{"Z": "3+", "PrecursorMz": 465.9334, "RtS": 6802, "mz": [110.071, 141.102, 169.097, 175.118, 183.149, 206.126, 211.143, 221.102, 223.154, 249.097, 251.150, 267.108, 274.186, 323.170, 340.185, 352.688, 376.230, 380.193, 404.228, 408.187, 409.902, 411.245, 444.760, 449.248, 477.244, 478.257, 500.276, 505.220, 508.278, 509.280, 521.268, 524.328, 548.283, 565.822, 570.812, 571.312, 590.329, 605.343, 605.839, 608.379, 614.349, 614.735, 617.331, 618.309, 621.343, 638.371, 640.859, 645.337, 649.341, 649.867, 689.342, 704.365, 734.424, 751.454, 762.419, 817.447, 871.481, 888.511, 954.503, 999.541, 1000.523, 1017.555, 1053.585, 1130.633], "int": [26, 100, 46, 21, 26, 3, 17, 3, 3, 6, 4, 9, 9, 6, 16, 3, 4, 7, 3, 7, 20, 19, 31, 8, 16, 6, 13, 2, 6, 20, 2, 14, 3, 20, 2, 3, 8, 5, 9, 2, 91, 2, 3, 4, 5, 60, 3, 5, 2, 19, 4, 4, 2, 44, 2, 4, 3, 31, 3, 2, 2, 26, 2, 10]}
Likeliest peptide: PAPLEHINLHVR
Match probability: 99%
Formula: C63H102N20O16; Theoretical neutral mass: 1394.7783 Da; Precursor mass error: +0.1 ppm; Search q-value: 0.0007; Protein: Sucrase-isomaltase, intestinal (Mgam, A0A571BF69); Precursor neutral mass: 1394.778 Da; Peptide ends: one end was not made by the enzyme; Stretches of unproven order: none
Ions assigned:
141.102  a(2)+
614.349  y(10)++
638.371  y(5)+
169.097  b(2)+
751.454  y(6)+
444.760  y(7)++
888.511  y(7)+
183.149  int. PL-CO
110.071  Imm-H
1017.555  y(8)+
175.118  y(1)+
565.822  y(9)++
509.280  y(8)++
409.902  y(10)+++
411.245  y(3)+
649.867  y(11)++
211.143  int. PL
477.244  int. PLEH
340.185  int. PLE
524.328  y(4)+
500.276  y(8)-H2O++
1130.633  y(9)+
274.186  y(2)+
605.839  y(10)-NH3++
267.108  int. EH
590.329  int. PLEHI
380.193  int. LEH
323.170  b(6)++
249.097  int. EH-H2O
508.278  b(5)+
645.337  b(6)+
621.343  y(5)-NH3+
605.343  y(10)-H2O++
704.365  int. PLEHIN
251.150  int. HI
376.230  y(6)++
223.154  int. HI-CO
640.859  y(11)-H2O++
871.481  y(7)-NH3+
206.126  y(3)++
734.424  y(6)-NH3+
999.541  y(8)-H2O+
1000.523  y(8)-NH3+

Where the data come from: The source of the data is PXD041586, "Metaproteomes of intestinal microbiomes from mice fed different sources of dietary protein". Study of how the source of dietary protein changes gut microbiota composition and function in mice, using metaproteomics of fecal samples. Conventional and germ-free C57BL/6J mice were fed a series of defined diets (soy, casein, brown rice, yeast, pea, egg white protein at 20% or 40%) for one week each, with feces collected at the end of each week. Sample details: strain: C57BL/6J; material: feces; treatment: 20% casein protein diet. The proteins were cleaved with trypsin. MS/MS on Q Exactive HF, fragmentation by HCD.